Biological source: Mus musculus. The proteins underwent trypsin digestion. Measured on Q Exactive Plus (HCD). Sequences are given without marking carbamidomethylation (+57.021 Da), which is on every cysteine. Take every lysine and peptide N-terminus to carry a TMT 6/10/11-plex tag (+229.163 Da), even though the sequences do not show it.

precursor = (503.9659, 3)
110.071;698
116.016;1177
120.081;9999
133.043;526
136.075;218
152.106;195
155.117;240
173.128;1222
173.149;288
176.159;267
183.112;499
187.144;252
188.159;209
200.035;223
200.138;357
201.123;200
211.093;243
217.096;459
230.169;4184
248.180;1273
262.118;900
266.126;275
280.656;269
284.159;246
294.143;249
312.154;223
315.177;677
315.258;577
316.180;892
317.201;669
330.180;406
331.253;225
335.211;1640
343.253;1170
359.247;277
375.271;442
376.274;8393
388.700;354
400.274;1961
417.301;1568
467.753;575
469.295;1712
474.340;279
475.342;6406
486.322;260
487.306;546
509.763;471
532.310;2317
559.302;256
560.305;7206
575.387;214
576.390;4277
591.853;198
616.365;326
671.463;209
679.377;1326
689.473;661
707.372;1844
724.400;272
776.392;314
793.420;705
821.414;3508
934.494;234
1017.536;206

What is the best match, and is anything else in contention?
LGCFNLTVK, confident, 99%

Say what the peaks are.
- 376.274: y1
- 475.342: y2
- 576.390: y3
- 689.473: y4
- 343.253: b1
- 400.274: b2
- 560.305: b3
- 707.372: b4
- 821.414: b5
- 934.494: b6
- 359.247: y1-NH3
- 671.463: y4-H2O
- 1017.536: b7-H2O
- 315.258: a1
- 532.310: a3
- 679.377: a4
- 793.420: a5
- 173.128: TV-CO internal
- 183.112: TV-H2O internal
- 201.123: TV internal
- 262.118: FN internal
- 120.081: imm(F)
- 133.043: imm(C(cam))
- 230.169: cleaved tag

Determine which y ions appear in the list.
y1, y2, y3 and y4.